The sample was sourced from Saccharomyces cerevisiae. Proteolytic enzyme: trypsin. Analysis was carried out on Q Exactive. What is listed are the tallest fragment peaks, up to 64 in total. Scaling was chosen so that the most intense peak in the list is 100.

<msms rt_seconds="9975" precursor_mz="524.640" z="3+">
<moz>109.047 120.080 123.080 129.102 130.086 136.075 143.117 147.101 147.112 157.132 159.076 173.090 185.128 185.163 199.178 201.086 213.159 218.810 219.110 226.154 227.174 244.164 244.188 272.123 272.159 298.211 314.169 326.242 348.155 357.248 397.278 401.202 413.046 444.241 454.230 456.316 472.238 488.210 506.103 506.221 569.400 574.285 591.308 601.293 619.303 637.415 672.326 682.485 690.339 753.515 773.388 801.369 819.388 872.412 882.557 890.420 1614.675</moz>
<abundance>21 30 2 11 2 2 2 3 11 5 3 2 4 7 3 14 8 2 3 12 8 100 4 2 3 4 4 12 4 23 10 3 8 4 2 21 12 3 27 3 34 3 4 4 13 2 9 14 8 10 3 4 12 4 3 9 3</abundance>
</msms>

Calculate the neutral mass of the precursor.
Neutral mass: 1570.898 Da; formula: (m/z − 1.00728) × 3.

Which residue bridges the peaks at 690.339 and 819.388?
The two peaks differ by 129.049; this matches glutamate (E), residue mass 129.043.

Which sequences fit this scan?
TGIEAFAEALLVIPK (almost certain)

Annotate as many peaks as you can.
y2 (244.16), y5 (569.40), imm. F (120.08), y3 (357.25), y4 (456.32), y6 (682.49), internal EA (201.09), b6 (619.30), internal LLV (326.24), y2-H2O (226.15), b8 (819.39), b5 (472.24), y1-H2O (129.10), y1 (147.11), internal ALLV (397.28), y7 (753.52), b9 (890.42), b7-H2O (672.33), internal LL (227.17), internal LV (213.16), b7 (690.34), internal LV-CO (185.16), internal AL-CO (157.13), a5 (444.24), internal ALL (298.21), b8-H2O (801.37), internal IEA (314.17), a6 (591.31), internal EAF (348.16), b9-H2O (872.41), internal AL (185.13), b6-H2O (601.29), b3 (272.16), b4 (401.20), y8 (882.56), b2 (159.08), internal LL-CO (199.18), internal AF (219.11), b5-H2O (454.23), y1-NH3 (130.09), internal EA-CO (173.09), internal AEA (272.12)

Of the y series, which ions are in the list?
y1, y2, y3, y4, y5, y6, y7 and y8.